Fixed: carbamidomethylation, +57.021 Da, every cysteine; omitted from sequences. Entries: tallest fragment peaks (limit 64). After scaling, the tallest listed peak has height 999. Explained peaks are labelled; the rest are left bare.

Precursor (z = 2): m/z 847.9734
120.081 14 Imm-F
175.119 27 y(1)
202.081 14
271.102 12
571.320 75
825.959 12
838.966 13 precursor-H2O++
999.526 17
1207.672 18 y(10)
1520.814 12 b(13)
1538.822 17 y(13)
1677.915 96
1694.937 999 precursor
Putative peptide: RSLMPYFLLTQAVR
Posterior probability: 0.60
Precursor neutral mass: 1693.932 Da

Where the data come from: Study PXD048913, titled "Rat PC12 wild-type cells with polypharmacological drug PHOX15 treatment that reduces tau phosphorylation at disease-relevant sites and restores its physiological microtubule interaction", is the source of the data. Sample organism: Rattus norvegicus. Enzyme used for proteolysis: trypsin. The instrument used was Q Exactive.